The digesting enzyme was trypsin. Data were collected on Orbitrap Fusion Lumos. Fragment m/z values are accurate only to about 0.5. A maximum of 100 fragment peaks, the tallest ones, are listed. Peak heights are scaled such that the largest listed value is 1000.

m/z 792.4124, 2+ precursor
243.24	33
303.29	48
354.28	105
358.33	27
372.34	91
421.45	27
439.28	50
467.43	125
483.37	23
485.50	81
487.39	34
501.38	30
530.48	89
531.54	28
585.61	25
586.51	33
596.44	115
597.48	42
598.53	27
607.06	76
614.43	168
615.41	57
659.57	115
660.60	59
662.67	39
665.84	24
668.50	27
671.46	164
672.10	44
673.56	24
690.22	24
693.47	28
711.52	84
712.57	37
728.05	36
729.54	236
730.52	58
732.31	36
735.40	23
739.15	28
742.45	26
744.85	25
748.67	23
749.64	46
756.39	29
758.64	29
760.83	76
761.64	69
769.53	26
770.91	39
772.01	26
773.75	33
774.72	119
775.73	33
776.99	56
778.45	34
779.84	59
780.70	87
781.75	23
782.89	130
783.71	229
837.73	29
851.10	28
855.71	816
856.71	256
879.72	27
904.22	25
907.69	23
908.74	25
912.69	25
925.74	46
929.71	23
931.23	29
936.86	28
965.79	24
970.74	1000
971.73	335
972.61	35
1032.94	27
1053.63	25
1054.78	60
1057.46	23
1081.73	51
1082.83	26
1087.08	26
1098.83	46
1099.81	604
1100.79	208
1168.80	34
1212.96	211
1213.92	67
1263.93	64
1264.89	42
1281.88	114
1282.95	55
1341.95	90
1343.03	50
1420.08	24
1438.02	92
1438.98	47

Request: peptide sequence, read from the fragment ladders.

With m/z 792.4124 and charge 2+, the precursor has a neutral mass of 1582.810 Da.

y series, C-terminal residue first, counted from water plus a proton (19.018):
y ion 530.48: +511.46 = a gap of unknown composition
y ion 659.57: +129.09 = E
y ion 758.64: +99.07 = V
y ion 855.71: +97.07 = P
y ion 970.74: +115.03 = D
y ion 1099.81: +129.07 = E
y ion 1212.96: +113.15 = L/I
y ion 1341.95: +128.99 = E
Whole peptide (MH+) minus the last y ion: 241.87 = a mass that would fit E + L/I, or K/Q + N

Reading from the N-terminal end, the b series starts at a proton (1.007):
b2 243.24: +242.23 = a mass that would fit E + L/I, or K/Q + N
b3 372.34: +129.10 = E
b4 485.50: +113.16 = L/I
b5 614.43: +128.93 = E
b6 729.54: +115.11 = D
b8 925.74: +196.20 = a mass that would fit P + V
b9 1054.78: +129.04 = E
b10 1168.80: +114.02 = N
b11 1281.88: +113.08 = L/I
Subtract the last b ion from the whole peptide (MH+, less water): 283.93 = a mass that would fit F + H, or H + M(+15.99), or K/Q + R

These singly charged ions give only part of the sequence: [242.23 Da]ELEDPVENL[283.93 Da]. L = Leu or Ile.

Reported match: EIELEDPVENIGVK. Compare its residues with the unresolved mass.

242.23: EI, 242.127 by calculation
283.93: GVK, 284.185 by calculation
Total: 1582.809 Da calculated, 1582.810 Da from the precursor.

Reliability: high
Peak annotations:
b2: 243.24
b3-H2O: 354.28
b3: 372.34
b4-H2O: 467.43
b4: 485.50
y5: 530.48
y5 M+1: 531.54
a5: 586.51
b5-H2O: 596.44
b5-H2O M+1: 597.48
y11++: 607.06
b5: 614.43
b5 M+1: 615.41
y6: 659.57
y6 M+1: 660.60
y12++: 671.46
b6-H2O: 711.52
b6-H2O M+1: 712.57
b6: 729.54
b6 M+1: 730.52
y7: 758.64
precursor-H2O++: 783.71
y8-H2O: 837.73
y8: 855.71
y8 M+1: 856.71
b8-H2O: 907.69
b8: 925.74
y9: 970.74
y9 M+1: 971.73
b9: 1054.78
y10-H2O: 1081.73
y10: 1099.81
y10 M+1: 1100.79
b10: 1168.80
y11: 1212.96
y11 M+1: 1213.92
b11: 1281.88
b11 M+1: 1282.95
y12: 1341.95
y12 M+1: 1343.03
b13 or y13-NH3: 1438.02